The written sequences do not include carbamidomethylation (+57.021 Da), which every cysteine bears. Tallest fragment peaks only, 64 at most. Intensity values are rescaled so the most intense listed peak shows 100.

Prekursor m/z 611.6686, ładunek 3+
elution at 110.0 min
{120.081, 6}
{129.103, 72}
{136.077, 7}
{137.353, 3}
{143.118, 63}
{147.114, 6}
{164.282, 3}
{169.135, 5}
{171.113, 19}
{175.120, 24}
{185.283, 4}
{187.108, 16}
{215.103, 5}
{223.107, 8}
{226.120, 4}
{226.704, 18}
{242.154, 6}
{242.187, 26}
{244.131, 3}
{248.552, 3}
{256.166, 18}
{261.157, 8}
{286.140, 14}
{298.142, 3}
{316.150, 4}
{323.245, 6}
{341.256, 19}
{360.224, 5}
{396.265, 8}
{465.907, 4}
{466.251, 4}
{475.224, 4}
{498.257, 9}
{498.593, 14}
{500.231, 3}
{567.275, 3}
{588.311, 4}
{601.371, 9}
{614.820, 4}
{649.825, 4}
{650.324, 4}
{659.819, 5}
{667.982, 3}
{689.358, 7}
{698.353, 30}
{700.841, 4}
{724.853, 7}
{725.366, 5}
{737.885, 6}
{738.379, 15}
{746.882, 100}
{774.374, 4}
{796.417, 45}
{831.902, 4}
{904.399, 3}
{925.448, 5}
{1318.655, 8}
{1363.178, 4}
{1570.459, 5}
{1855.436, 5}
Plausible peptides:
  LKVPPAINQFTQALDR with a sodium ion in place of a proton (+21.982 Da) (unlocalised) [40%]
Fragment ions: 175.120 y1, 649.825 y11²⁺, 698.353 y12²⁺, 746.882 y13²⁺, 498.257 y13³⁺, 796.417 y14²⁺, 242.187 b2, 341.256 b3, 737.885 y13-H2O²⁺, 323.245 b3-H2O, 120.081 imm(F), 498.593 y13³⁺+i, 650.324 y11²⁺+i

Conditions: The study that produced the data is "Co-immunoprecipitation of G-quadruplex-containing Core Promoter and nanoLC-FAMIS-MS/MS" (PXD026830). Organism(s): Homo sapiens. The study asks how G-quadruplex structures in core promoter DNA influence transcription by identifying nuclear proteins that bind a biotin-labeled G4-forming core promoter DNA. Pull-downs with HEK293T nuclear extract were done with or without the G4-stabilizing ligand TMPyP4 (20 µM). Conditions of this sample: strain: HEK293T; material: nuclear extract; extract: pull-down with biotinylated G4-containing core promoter DNA; treatment: vehicle (DMSO). Cleavage enzyme: trypsin. Mass spectrometer Orbitrap Exploris 480, fragmentation HCD.